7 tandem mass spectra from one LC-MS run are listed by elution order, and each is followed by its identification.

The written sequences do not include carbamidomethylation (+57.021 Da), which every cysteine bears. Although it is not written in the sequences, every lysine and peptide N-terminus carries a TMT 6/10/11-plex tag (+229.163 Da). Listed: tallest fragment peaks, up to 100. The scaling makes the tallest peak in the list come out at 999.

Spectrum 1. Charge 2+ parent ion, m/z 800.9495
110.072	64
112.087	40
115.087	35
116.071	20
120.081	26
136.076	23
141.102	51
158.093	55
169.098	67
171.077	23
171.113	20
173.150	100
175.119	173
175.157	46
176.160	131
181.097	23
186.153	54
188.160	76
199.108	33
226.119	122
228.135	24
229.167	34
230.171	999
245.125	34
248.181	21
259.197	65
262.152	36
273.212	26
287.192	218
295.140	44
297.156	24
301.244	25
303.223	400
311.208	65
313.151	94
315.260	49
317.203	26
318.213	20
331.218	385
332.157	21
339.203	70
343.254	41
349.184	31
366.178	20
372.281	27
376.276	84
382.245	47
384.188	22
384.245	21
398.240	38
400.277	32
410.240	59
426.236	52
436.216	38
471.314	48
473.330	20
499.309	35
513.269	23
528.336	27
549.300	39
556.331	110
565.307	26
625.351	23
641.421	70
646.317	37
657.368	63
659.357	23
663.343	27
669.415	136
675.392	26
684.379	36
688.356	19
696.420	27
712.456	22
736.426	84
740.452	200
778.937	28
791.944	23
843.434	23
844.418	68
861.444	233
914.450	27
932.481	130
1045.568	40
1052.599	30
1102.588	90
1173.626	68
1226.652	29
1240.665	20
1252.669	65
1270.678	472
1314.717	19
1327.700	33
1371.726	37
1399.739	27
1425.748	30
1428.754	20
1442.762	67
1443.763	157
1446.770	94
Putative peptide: TPAGLAPTNLSSSR (0.99)
What each peak is:
m/z 175.119: y1
m/z 262.152: y2
m/z 349.184: y3
m/z 436.216: y4
m/z 549.300: y5
m/z 663.343: y6
m/z 861.444: y8
m/z 932.481: y9
m/z 1045.568: y10
m/z 1102.588: y11
m/z 1173.626: y12
m/z 1270.678: y13
m/z 331.218: b1
m/z 499.309: b3
m/z 556.331: b4
m/z 669.415: b5
m/z 740.452: b6
m/z 1052.599: b9
m/z 158.093: y1-NH3
m/z 245.125: y2-NH3
m/z 332.157: y3-NH3
m/z 646.317: y6-NH3
m/z 843.434: y8-H2O
m/z 844.418: y8-NH3
m/z 1252.669: y13-H2O
m/z 303.223: a1
m/z 400.277: a2
m/z 471.314: a3
m/z 528.336: a4
m/z 641.421: a5
m/z 712.456: a6
m/z 791.944: p-H2O(2+)
m/z 141.102: internal PA-CO
m/z 169.098: internal PA
m/z 171.113: internal GL
m/z 181.097: internal PT-H2O
m/z 199.108: internal PT
m/z 226.119: internal PAG
m/z 228.135: internal NL
m/z 295.140: internal PTN-H2O
m/z 313.151: internal PTN
m/z 339.203: internal PAGL
m/z 384.188: internal APTN
m/z 410.240: internal PAGLA
m/z 426.236: internal PTNL
m/z 513.269: internal PTNLS
m/z 112.087: R-NH3 immonium
m/z 230.171: tag ion

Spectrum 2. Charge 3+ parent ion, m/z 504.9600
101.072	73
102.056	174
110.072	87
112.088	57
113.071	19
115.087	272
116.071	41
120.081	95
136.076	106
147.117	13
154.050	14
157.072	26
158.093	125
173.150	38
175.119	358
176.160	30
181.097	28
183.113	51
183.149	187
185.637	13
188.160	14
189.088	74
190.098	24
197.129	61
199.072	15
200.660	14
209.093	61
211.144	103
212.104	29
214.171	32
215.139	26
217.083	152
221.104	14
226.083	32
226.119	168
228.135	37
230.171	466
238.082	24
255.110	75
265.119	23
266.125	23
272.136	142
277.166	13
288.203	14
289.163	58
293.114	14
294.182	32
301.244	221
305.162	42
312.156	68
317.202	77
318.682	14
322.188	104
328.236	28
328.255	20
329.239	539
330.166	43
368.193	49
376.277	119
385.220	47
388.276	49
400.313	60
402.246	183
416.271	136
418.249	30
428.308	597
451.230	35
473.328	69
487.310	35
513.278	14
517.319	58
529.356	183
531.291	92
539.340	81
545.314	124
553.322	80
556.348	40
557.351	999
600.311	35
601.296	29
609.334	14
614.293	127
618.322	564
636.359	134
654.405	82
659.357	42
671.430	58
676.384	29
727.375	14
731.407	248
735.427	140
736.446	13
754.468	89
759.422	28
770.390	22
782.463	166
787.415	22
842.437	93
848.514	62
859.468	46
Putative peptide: VVEPQISELNR (0.99)
What each peak is:
m/z 175.119: y1
m/z 289.163: y2
m/z 402.246: y3
m/z 531.291: y4
m/z 618.322: y5
m/z 731.407: y6
m/z 859.468: y7
m/z 329.239: b1
m/z 428.308: b2
m/z 557.351: b3
m/z 654.405: b4
m/z 782.463: b5
m/z 158.093: y1-NH3
m/z 272.136: y2-NH3
m/z 385.220: y3-NH3
m/z 513.278: y4-H2O
m/z 600.311: y5-H2O
m/z 601.296: y5-NH3
m/z 842.437: y7-NH3
m/z 539.340: b3-H2O
m/z 301.244: a1
m/z 400.313: a2
m/z 529.356: a3
m/z 754.468: a5
m/z 189.088: internal SE-CO
m/z 199.072: internal SE-H2O
m/z 217.083: internal SE
m/z 226.119: internal PQ
m/z 228.135: internal LN
m/z 312.156: internal ISE-H2O
m/z 330.166: internal ISE
m/z 101.072: Q immonium
m/z 102.056: E immonium
m/z 112.088: R-NH3 immonium
m/z 230.171: tag ion

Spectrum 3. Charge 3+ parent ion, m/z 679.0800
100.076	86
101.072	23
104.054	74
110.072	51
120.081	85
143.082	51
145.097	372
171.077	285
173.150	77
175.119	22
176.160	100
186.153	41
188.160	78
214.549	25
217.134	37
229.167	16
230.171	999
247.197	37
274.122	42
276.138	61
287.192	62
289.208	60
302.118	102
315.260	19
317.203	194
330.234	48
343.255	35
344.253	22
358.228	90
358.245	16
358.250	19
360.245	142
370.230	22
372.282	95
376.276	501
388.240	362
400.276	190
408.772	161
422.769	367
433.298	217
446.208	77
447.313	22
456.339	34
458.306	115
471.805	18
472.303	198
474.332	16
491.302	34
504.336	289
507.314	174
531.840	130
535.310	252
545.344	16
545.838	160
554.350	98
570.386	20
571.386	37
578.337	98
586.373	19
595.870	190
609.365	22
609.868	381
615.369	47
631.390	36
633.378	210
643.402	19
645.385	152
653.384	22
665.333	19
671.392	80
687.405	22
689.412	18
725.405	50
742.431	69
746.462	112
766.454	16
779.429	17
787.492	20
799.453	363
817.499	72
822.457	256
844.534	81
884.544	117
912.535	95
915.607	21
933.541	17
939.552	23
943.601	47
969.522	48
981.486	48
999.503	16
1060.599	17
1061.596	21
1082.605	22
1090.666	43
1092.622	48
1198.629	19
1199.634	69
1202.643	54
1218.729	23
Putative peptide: QKEVFQALEAGK (0.99)
What each peak is:
m/z 376.276: y1
m/z 433.298: y2
m/z 504.336: y3
m/z 633.378: y4
m/z 746.462: y5
m/z 817.499: y6
m/z 1092.622: y8
m/z 358.228: b1
m/z 358.245: b2(2+)
m/z 844.534: b3
m/z 422.769: b3(2+)
m/z 943.601: b4
m/z 472.303: b4(2+)
m/z 1090.666: b5
m/z 545.838: b5(2+)
m/z 1218.729: b6
m/z 609.868: b6(2+)
m/z 645.385: b7(2+)
m/z 766.454: b9(2+)
m/z 615.369: y4-H2O
m/z 330.234: a1
m/z 915.607: a4
m/z 586.373: internal KEV
m/z 101.072: Q immonium
m/z 120.081: F immonium
m/z 230.171: tag ion

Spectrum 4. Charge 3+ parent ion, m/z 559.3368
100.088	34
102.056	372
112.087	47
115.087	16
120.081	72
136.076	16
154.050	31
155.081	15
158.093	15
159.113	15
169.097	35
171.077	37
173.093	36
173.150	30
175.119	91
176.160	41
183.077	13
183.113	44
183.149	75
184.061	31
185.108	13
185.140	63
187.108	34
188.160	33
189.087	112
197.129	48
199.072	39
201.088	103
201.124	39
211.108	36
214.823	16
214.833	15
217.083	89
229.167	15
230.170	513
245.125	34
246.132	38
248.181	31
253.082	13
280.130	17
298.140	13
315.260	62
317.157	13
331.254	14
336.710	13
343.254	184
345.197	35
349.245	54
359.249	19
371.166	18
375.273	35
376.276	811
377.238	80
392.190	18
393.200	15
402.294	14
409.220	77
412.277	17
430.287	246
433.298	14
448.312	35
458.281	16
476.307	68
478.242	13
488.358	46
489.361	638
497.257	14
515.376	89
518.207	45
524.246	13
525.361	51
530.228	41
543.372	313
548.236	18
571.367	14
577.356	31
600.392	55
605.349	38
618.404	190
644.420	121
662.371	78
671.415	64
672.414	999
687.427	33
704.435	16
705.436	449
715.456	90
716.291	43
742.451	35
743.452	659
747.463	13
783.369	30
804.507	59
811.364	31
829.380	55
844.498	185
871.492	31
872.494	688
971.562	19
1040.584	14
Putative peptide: LSLEAEVSELK (0.99)
What each peak is:
m/z 376.276: y1
m/z 489.361: y2
m/z 618.404: y3
m/z 705.436: y4
m/z 804.507: y5
m/z 343.254: b1
m/z 430.287: b2
m/z 543.372: b3
m/z 672.414: b4
m/z 743.452: b5
m/z 872.494: b6
m/z 971.562: b7
m/z 359.249: y1-NH3
m/z 600.392: y3-H2O
m/z 687.427: y4-H2O
m/z 412.277: b2-H2O
m/z 525.361: b3-H2O
m/z 1040.584: b8-H2O
m/z 315.260: a1
m/z 402.294: a2
m/z 515.376: a3
m/z 644.420: a4
m/z 715.456: a5
m/z 844.498: a6
m/z 159.113: internal VS-CO
m/z 169.097: internal VS-H2O
m/z 173.093: internal EA-CO
m/z 183.077: internal EA-H2O
m/z 183.113: internal SL-H2O
m/z 187.108: internal VS
m/z 189.087: internal SE-CO
m/z 199.072: internal SE-H2O
m/z 201.088: internal EA
m/z 201.124: internal SL
m/z 217.083: internal SE
m/z 102.056: E immonium
m/z 230.170: tag ion

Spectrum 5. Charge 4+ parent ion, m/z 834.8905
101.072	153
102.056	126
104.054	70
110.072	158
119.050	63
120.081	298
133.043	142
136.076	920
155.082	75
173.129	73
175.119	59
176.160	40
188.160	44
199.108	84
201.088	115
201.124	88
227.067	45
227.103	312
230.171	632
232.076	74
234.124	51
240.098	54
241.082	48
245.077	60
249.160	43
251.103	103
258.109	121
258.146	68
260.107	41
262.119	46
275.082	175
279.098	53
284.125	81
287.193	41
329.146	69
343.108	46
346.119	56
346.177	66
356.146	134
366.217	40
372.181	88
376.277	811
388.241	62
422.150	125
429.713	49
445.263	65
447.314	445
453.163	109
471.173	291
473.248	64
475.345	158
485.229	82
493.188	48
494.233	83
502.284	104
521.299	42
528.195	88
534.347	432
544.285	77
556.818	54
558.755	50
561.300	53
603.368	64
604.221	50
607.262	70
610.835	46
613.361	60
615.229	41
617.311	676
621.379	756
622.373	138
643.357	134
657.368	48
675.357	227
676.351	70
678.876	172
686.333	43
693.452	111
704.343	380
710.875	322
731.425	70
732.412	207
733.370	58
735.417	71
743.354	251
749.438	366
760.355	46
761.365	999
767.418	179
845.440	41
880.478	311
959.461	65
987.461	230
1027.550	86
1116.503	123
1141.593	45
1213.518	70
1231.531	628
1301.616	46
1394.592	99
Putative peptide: GTGGDSGPEEDYLSLGAEACNFMQSSAK (0.99)
What each peak is:
m/z 376.277: y1
m/z 447.314: y2
m/z 534.347: y3
m/z 621.379: y4
m/z 749.438: y5
m/z 880.478: y6
m/z 1027.550: y7
m/z 1141.593: y8
m/z 1301.616: y9
m/z 287.193: b1
m/z 388.241: b2
m/z 445.263: b3
m/z 502.284: b4
m/z 617.311: b5
m/z 704.343: b6
m/z 761.365: b7
m/z 987.461: b9
m/z 1116.503: b10
m/z 1231.531: b11
m/z 1394.592: b12
m/z 603.368: y4-H2O
m/z 731.425: y5-H2O
m/z 732.412: y5-NH3
m/z 366.217: y5-H2O(2+)
m/z 686.333: b6-H2O
m/z 743.354: b7-H2O
m/z 1213.518: b11-H2O
m/z 676.351: a6
m/z 733.370: a7
m/z 959.461: a9
m/z 155.082: internal GP
m/z 173.129: internal LS-CO
m/z 199.108: internal PE-CO
m/z 201.088: internal AE
m/z 201.124: internal LS
m/z 227.067: internal ED-H2O
m/z 227.103: internal PE
m/z 232.076: internal AC
m/z 234.124: internal NF-CO
m/z 240.098: internal GAE-H2O
m/z 245.077: internal ED
m/z 251.103: internal DY-CO
m/z 258.109: internal GAE
m/z 258.146: internal SLG
m/z 260.107: internal MQ
m/z 262.119: internal NF
m/z 275.082: internal CN
m/z 279.098: internal DY
m/z 284.125: internal GPE
m/z 329.146: internal GAEA
m/z 346.119: internal ACN
m/z 356.146: internal PEE
m/z 422.150: internal CNF
m/z 471.173: internal PEED
m/z 493.188: internal ACNF
m/z 101.072: Q immonium
m/z 102.056: E immonium
m/z 104.054: M immonium
m/z 120.081: F immonium
m/z 133.043: C(cam) immonium
m/z 136.076: Y immonium
m/z 230.171: tag ion

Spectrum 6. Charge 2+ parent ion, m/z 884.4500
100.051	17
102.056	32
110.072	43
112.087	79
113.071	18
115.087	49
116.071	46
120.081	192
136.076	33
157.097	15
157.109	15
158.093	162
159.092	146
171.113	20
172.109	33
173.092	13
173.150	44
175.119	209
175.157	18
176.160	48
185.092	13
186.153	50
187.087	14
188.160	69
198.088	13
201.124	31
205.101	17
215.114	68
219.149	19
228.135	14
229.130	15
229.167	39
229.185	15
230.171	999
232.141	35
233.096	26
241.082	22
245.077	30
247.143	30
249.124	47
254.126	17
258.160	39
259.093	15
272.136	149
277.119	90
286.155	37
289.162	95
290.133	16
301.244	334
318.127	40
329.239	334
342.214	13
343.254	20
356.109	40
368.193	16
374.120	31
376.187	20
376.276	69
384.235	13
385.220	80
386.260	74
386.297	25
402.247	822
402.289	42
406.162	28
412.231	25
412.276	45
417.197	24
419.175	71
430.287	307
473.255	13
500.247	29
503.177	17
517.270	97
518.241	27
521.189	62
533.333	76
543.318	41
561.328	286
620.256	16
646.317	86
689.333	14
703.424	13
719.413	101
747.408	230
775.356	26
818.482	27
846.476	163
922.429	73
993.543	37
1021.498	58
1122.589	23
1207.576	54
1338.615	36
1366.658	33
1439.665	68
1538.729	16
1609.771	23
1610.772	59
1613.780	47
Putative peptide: VTMWVFEEDIGGR (0.99)
What each peak is:
m/z 175.119: y1
m/z 232.141: y2
m/z 289.162: y3
m/z 402.247: y4
m/z 517.270: y5
m/z 646.317: y6
m/z 775.356: y7
m/z 922.429: y8
m/z 1021.498: y9
m/z 1207.576: y10
m/z 1338.615: y11
m/z 1439.665: y12
m/z 329.239: b1
m/z 430.287: b2
m/z 561.328: b3
m/z 747.408: b4
m/z 846.476: b5
m/z 993.543: b6
m/z 1122.589: b7
m/z 1366.658: b9
m/z 157.109: y1-H2O
m/z 158.093: y1-NH3
m/z 215.114: y2-NH3
m/z 272.136: y3-NH3
m/z 384.235: y4-H2O
m/z 385.220: y4-NH3
m/z 500.247: y5-NH3
m/z 412.276: b2-H2O
m/z 543.318: b3-H2O
m/z 301.244: a1
m/z 402.289: a2
m/z 533.333: a3
m/z 719.413: a4
m/z 818.482: a5
m/z 171.113: internal IG
m/z 205.101: internal TM-CO
m/z 219.149: internal VF-CO
m/z 228.135: internal IGG
m/z 233.096: internal TM
m/z 241.082: internal EE-H2O
m/z 245.077: internal ED
m/z 247.143: internal VF
m/z 249.124: internal FE-CO
m/z 258.160: internal WV-CO
m/z 259.093: internal EE
m/z 277.119: internal FE
m/z 286.155: internal WV
m/z 290.133: internal MW-CO
m/z 318.127: internal MW
m/z 356.109: internal EED-H2O
m/z 374.120: internal EED
m/z 376.187: internal VFE
m/z 406.162: internal FEE
m/z 417.197: internal MWV
m/z 419.175: internal TMW
m/z 518.241: internal TMWV
m/z 521.189: internal FEED
m/z 102.056: E immonium
m/z 112.087: R-NH3 immonium
m/z 120.081: F immonium
m/z 159.092: W immonium
m/z 230.171: tag ion

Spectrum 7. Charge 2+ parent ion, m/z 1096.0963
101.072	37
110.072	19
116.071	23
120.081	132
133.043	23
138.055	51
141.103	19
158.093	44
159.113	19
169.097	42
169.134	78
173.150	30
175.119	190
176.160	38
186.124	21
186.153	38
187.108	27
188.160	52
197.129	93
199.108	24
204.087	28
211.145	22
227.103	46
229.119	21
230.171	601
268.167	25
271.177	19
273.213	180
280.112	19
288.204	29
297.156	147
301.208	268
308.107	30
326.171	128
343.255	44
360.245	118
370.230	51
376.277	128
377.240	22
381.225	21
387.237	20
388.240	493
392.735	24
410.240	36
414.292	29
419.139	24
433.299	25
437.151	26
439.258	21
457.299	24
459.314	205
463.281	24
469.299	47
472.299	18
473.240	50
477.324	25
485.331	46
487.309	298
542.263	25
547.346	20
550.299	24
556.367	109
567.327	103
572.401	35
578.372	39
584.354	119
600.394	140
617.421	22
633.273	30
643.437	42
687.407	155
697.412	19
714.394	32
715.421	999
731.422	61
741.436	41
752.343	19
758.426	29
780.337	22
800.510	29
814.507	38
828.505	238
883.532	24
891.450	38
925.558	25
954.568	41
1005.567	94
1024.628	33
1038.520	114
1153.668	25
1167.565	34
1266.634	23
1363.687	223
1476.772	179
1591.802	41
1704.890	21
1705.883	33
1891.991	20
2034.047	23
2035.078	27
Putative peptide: ASVLDLPVEFCFPAQLR (0.99)
What each peak is:
m/z 175.119: y1
m/z 288.204: y2
m/z 584.354: y5
m/z 731.422: y6
m/z 891.450: y7
m/z 1038.520: y8
m/z 1167.565: y9
m/z 1266.634: y10
m/z 1363.687: y11
m/z 1476.772: y12
m/z 1591.802: y13
m/z 301.208: b1
m/z 388.240: b2
m/z 487.309: b3
m/z 600.394: b4
m/z 715.421: b5
m/z 828.505: b6
m/z 925.558: b7
m/z 1024.628: b8
m/z 1153.668: b9
m/z 1704.890: b13
m/z 158.093: y1-NH3
m/z 271.177: y2-NH3
m/z 567.327: y5-NH3
m/z 714.394: y6-NH3
m/z 370.230: b2-H2O
m/z 469.299: b3-H2O
m/z 697.412: b5-H2O
m/z 273.213: a1
m/z 360.245: a2
m/z 459.314: a3
m/z 572.401: a4
m/z 800.510: a6
m/z 141.103: internal PA-CO
m/z 159.113: internal SV-CO
m/z 169.097: internal PA
m/z 169.134: internal PV-CO
m/z 187.108: internal SV
m/z 197.129: internal PV
m/z 211.145: internal LP
m/z 229.119: internal LD
m/z 280.112: internal FC-CO
m/z 297.156: internal PAQ
m/z 308.107: internal FC
m/z 326.171: internal DLP
m/z 410.240: internal PAQL
m/z 419.139: internal EFC-H2O
m/z 437.151: internal EFC
m/z 439.258: internal LDLP
m/z 473.240: internal PVEF
m/z 633.273: internal PVEFC
m/z 780.337: internal PVEFCF
m/z 101.072: Q immonium
m/z 120.081: F immonium
m/z 133.043: C(cam) immonium
m/z 230.171: tag ion
m/z 1705.883: b13 M+1

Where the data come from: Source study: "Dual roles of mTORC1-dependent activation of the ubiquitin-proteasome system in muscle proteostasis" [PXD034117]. Sample origin: Mus musculus. Recorded for this sample: material: skeletal muscle. The proteins had been digested by trypsin. Recorded on Q Exactive HF.